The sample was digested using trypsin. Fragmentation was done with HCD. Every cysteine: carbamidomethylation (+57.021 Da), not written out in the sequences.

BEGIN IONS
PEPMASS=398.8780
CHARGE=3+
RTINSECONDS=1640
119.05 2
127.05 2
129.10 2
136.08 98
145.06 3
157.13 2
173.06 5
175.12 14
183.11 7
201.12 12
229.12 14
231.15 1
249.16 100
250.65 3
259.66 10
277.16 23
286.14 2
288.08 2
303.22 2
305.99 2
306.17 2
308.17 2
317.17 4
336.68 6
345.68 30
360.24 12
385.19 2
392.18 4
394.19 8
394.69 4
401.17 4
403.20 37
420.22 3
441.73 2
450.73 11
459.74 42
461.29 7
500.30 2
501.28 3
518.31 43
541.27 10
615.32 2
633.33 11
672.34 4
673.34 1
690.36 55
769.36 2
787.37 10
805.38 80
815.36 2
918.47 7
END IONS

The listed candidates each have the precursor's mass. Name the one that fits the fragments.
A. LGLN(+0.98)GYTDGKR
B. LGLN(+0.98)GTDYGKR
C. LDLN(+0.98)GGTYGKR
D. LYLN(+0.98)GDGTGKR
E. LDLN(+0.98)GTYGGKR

Answer D: LYLN(+0.98)GDGTGKR.

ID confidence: high, 99%
Identified fragments: 175.12: y1 +R | 303.22: y2 +K | 360.24: y3 +G | 461.29: y4 +T | 231.15: y4++ | 518.31: y5 +G | 259.66: y5++ | 633.33: y6 +D | 317.17: y6++ | 690.36: y7 +G | 345.68: y7++ | 805.38: y8 +N(+0.98) | 403.20: y8++ | 918.47: y9 +L | 459.74: y9++ | 541.27: y10++ +Y | 277.16: b2 +LY | 500.30: y5-H2O | 501.28: y5-NH3 | 250.65: y5-H2O++ | 615.32: y6-H2O | 308.17: y6-H2O++ | 672.34: y7-H2O | 673.34: y7-NH3 | 336.68: y7-H2O++ | 787.37: y8-H2O | 394.19: y8-H2O++ | 394.69: y8-NH3++ | 450.73: y9-H2O++ | 249.16: a2 | 145.06: internal N(+0.98)G-CO | 173.06: internal N(+0.98)G | 201.12: internal LN(+0.98)-CO | 229.12: internal LN(+0.98) | 286.14: internal LN(+0.98)G | 288.08: internal N(+0.98)GD | 392.18: internal YLN(+0.98) | 401.17: internal LN(+0.98)GD | 136.08: imm. Y